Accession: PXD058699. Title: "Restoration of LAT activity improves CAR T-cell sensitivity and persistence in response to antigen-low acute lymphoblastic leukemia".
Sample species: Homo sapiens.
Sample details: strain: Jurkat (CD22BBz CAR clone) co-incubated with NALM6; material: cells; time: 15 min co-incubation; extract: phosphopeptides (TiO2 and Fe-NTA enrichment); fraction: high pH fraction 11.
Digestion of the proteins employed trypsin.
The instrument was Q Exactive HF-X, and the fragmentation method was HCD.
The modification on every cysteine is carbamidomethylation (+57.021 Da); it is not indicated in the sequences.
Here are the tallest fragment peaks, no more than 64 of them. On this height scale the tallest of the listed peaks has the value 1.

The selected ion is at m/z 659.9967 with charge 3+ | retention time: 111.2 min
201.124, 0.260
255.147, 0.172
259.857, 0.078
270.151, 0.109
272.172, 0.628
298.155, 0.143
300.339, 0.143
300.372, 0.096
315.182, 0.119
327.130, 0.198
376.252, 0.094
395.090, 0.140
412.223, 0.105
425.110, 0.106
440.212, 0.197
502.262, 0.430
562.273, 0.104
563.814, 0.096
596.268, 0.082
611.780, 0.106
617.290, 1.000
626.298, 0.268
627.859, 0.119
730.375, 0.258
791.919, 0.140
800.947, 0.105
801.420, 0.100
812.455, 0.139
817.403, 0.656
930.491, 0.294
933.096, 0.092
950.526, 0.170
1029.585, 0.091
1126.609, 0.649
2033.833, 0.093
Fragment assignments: 272.17 -> y2 +PR | 502.26 -> y4 +TE | 617.29 -> y5 +D | 730.38 -> y6 +I | 817.40 -> y7 +S | 930.49 -> y8 +L | 1126.61 -> y10 +PV | 563.81 -> y10++ | 627.86 -> y11++ +K | 425.11 -> b4 | 255.15 -> y2-NH3 | 327.13 -> b4-H3PO4 | 440.21 -> b5-H3PO4 | 626.30 -> b6-H3PO4 | 201.12 -> int LS | 315.18 -> int WK
Matches:
- AAS[Phospho]DIWKPVLSIDTEPR (confidence 0.99)
Modified residues: phosphorylation on S3
Formula: C85H137N22O30P
Calculated mass: 1976.9609 Da
Share of listed intensity explained: 72%
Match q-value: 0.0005
Source protein: Chromosome alignment-maintaining phosphoprotein 1 (CHAMP1, Q96JM3)
Residues: 510-526
Protein's organism: Homo sapiens
Measured neutral mass: 1976.968 Da
Order taken from the database: A1-D4, I5-W6, P8-V9, T14-E15, P16-R17